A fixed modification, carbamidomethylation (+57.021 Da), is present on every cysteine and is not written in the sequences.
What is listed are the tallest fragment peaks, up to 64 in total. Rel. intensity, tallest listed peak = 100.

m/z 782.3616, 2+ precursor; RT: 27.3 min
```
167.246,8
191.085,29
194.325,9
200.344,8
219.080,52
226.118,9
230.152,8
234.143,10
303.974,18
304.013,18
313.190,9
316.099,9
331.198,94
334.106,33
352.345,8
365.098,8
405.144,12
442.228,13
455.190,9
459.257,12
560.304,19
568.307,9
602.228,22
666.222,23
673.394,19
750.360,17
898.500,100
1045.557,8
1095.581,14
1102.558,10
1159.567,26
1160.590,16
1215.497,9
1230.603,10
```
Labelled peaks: 234.143 [y2+], 331.198 [y3+], 459.257 [y4+], 560.304 [y5+], 673.394 [y6+], 898.500 [y8+], 1102.558 [y10+], 1159.567 [y11+], 1230.603 [y12+], 219.080 [b2+], 334.106 [b3+], 405.144 [b4+], 666.222 [b7+], 313.190 [y3-H2O+], 442.228 [y4-NH3+], 1095.581 [y11-CH4SO+], 316.099 [b3-H2O+], 455.190 [b6-CH4SO+], 602.228 [b7-CH4SO+], 191.085 [a2+], 750.360 [prec-CH4SO++], 226.118 [int(PQ)], 568.307 [int(PQLTQ)]
Top candidate: M(ox)ADAGGM(ox)PQLTQPSK (0.99)
Matched intensity: 83%
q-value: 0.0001
From protein: Protein NDRG2 (ndrg2, Q5PR98)
Measured neutral mass: 1562.709 Da

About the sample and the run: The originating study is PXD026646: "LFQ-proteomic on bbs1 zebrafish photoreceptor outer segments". Sample species: Danio rerio. Recorded for this sample: material: photoreceptor outer segments (retina); genotype: bbs1 knockout; time: adult, 5 months; extract: sucrose gradient enriched outer segments. Enzymatic digestion was performed using trypsin. MS/MS on Q Exactive HF, fragmentation by HCD.